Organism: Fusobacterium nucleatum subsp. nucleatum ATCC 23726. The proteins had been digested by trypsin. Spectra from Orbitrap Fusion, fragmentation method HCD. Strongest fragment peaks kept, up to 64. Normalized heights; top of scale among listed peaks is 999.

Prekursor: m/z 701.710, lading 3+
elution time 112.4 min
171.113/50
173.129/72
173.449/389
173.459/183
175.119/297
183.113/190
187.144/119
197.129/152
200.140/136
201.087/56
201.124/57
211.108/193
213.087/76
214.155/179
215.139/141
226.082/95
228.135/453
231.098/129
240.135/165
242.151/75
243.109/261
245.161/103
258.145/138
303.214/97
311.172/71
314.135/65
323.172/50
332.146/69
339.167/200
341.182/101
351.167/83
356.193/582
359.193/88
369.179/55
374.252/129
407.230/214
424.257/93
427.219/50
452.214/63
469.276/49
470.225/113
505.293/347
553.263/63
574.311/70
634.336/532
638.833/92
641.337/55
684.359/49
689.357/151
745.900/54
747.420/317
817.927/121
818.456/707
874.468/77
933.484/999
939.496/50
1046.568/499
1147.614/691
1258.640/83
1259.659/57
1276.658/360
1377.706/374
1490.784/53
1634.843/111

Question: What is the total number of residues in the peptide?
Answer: A total of 19 residues.

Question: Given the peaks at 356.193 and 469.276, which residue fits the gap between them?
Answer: Difference 113.083, in line with leucine or isoleucine (L/I) (residue mass 113.084).

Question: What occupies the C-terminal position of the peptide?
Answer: The residue is arginine (R).

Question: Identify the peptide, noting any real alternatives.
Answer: LNQIGSLTETLDAIEMAKR, 99%

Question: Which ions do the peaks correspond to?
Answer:
y8	933.484
y7	818.456
y10	1147.614
b3	356.193
y5	634.336
y9	1046.568
b2	228.135
y12	1377.706
y11	1276.658
y4	505.293
y6	747.420
y1	175.119
int(NQ)	243.109
b3-NH3	339.167
b2-NH3	211.108
int(SL-H2O)	183.113
int(QI-CO)	214.155
int(IGS-H2O)	240.135
int(LT-H2O)	197.129
y12²⁺	689.357
int(LT)	215.139
int(IGS)	258.145
a2	200.140
int(TE)	231.098
y3	374.252
y15²⁺	817.927
int(LT-CO)	187.144
y15	1634.843
y2	303.214
y11²⁺	638.833
int(GSLT)	359.193
y11-H2O	1258.640
y16²⁺	874.468
int(TE-H2O)	213.087
int(QI)	242.151
int(SL-CO)	173.129
y10²⁺	574.311
int(TET)	332.146
int(TET-H2O)	314.135
int(SL)	201.124
y13²⁺	745.900
y13	1490.784
int(IG)	171.113
b4	469.276

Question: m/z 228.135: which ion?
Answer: The peak at m/z 228.135 comes from b2, that is, the first 2 residues (LN), charge 1+.

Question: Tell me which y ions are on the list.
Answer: y1, y2, y3, y4, y5, y6, y7, y8, y9, y10, y11, y12, y13, y15 and y16.

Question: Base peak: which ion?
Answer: mz=933.484; ion=y8; description=the last 8 residues (DAIEMAKR), charge 1+